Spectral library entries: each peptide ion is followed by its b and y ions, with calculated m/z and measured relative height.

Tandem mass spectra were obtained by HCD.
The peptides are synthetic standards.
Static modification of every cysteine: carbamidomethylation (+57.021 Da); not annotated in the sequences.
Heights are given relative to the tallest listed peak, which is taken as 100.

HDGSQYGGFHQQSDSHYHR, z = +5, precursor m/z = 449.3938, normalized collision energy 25
175.119 5 y1
253.093 5 b2
263.106 1 b5²⁺
272.125 3 y6³⁺
306.654 4 y4²⁺
310.115 5 b3
312.178 3 y2
350.170 16 y5²⁺
397.147 13 b4
407.683 1 y6²⁺
432.194 10 y10³⁺
451.199 4 y7²⁺
475.241 9 y3
481.217 7 y11³⁺
500.224 14 y12³⁺
515.228 2 y8²⁺
519.231 100 y13³⁺
525.205 23 b5
573.585 32 y14³⁺
579.258 3 y9²⁺
647.787 5 y10²⁺
699.332 2 y5
749.832 1 y12²⁺
778.343 3 y13²⁺

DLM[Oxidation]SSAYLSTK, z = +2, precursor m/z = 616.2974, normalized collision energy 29
147.113 7 y1
229.118 24 b2
248.160 7 y2
335.193 27 y3
376.154 27 b3
448.277 15 y4
463.186 3 b4
502.242 21 y9²⁺
558.784 3 y10²⁺
611.340 20 y5
621.255 1 b6
682.377 22 y6
769.409 37 y7
784.318 2 b7
856.441 100 y8
897.402 1 b8
1003.477 41 y9

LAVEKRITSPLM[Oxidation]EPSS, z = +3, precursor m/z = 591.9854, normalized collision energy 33
106.050 29 y1
185.128 50 b2
193.082 23 y2
284.197 14 b3
290.135 99 y3
413.239 7 b4
419.177 3 y4
499.803 13 b9²⁺
541.334 2 b5
548.330 18 b10²⁺
604.872 100 b11²⁺
678.389 56 b12²⁺
697.436 11 b6
742.911 99 b13²⁺
791.437 4 b14²⁺
810.520 4 b7
834.953 4 b15²⁺
911.567 8 b8
998.599 12 b9
1095.652 3 b10
1208.736 11 b11
1355.771 2 b12

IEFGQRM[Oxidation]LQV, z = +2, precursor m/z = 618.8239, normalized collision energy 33
118.086 6 y1
243.134 100 b2
246.145 9 y2
359.229 2 y3
366.195 2 b6²⁺
390.202 3 b3
439.713 12 b7²⁺
496.255 2 b8²⁺
497.761 3 y8²⁺
560.284 2 b9²⁺
662.365 10 y5
731.383 9 b6
790.424 6 y6
847.445 36 y7
878.419 23 b7
991.503 22 b8
994.514 59 y8
1119.562 3 b9
1123.556 17 y9

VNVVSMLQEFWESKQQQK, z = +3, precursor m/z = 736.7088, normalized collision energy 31
147.113 25 y1
214.119 100 b2
275.171 6 y2
313.187 35 b3
531.289 9 y4
733.357 7 y11²⁺
746.416 13 y6
789.899 10 y12²⁺
855.419 8 y13²⁺
875.458 13 y7
898.935 36 y14²⁺
948.470 34 y15²⁺
967.477 8 b16²⁺
998.004 11 y16²⁺
1055.025 4 y17²⁺
1061.537 22 y8
1147.582 9 b10
1208.606 16 y9
1337.648 11 y10

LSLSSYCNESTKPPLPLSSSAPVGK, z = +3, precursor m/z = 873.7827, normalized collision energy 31
147.113 4 y1
201.123 100 b2
204.134 17 y2
303.203 1 y3
314.207 21 b3
400.255 58 y4
471.293 8 y5
471.766 16 y10²⁺
558.325 6 y6
576.835 2 y12²⁺
625.361 42 y13²⁺
645.357 10 y7
651.335 2 b6
689.409 5 y14²⁺
732.389 17 y8
783.448 7 y16²⁺
845.473 6 y9
847.970 3 y17²⁺
904.991 6 y18²⁺
942.525 42 y10
985.007 13 y19²⁺
1055.609 2 y11
1066.538 10 y20²⁺
1110.054 18 y21²⁺
1110.546 18 b21²⁺
1152.662 8 y12
1153.570 26 y22²⁺
1210.112 14 y23²⁺
1249.715 56 y13
1377.810 3 y14

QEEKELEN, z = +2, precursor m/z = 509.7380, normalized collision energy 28
133.061 100 y1
258.108 6 b2
262.103 13 y2
443.711 10 b7²⁺
632.325 13 y5
644.289 8 b5
757.373 5 b6
761.368 19 y6
886.415 5 b7
890.410 5 y7

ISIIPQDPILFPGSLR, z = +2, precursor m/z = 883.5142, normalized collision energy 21
175.119 1 y1
201.123 1 b2
288.203 1 y2
314.207 24 b3
375.235 1 y3
427.292 28 b4
432.257 1 y4
524.344 1 b5
529.309 13 y5
557.816 1 y10²⁺
621.846 1 y11²⁺
652.403 1 b6
670.372 100 y12²⁺
676.378 7 y6
726.914 13 y13²⁺
767.430 5 b7
783.456 2 y14²⁺
789.462 2 y7
826.972 1 y15²⁺
864.483 1 b8
902.546 1 y8
977.567 1 b9
999.599 11 y9
1090.651 3 b10
1114.625 3 y10
1237.719 4 b11
1242.684 1 y11
1339.737 60 y12
1452.821 1 y13
1565.905 1 y14
1591.909 1 b15

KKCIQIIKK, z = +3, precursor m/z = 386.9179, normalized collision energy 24
129.102 100 b2²⁺
147.113 33 y1
275.208 12 y2
386.231 16 b6²⁺
388.292 32 y3
501.376 60 y4
506.820 24 b8²⁺
515.826 77 y8²⁺
884.539 23 b7

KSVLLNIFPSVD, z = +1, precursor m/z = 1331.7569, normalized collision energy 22
541.371 4 b5
655.414 7 b6
768.498 39 b7
791.393 3 y7
915.566 100 b8
1012.619 4 b9
1198.719 30 b11

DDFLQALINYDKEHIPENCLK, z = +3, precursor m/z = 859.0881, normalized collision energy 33
147.113 6 y1
231.061 21 b2
260.197 3 y2
378.130 70 b3
420.228 6 y3
491.214 17 b4
505.758 1 y8²⁺
534.270 11 y4
619.272 5 b5
634.327 3 y10²⁺
663.313 3 y5
690.309 13 b6
691.840 2 y11²⁺
760.366 100 y6
773.372 5 y12²⁺
803.393 3 b7
830.393 18 y13²⁺
851.907 3 b14²⁺
873.450 14 y7
886.935 19 y14²⁺
943.477 20 y15²⁺
978.996 30 y16²⁺
1010.509 9 y8
1043.025 14 y17²⁺
1099.567 6 y18²⁺
1139.551 4 y9
1267.646 4 y10
1382.673 3 y11
1545.737 2 y12
1565.748 1 b13
1659.780 3 y13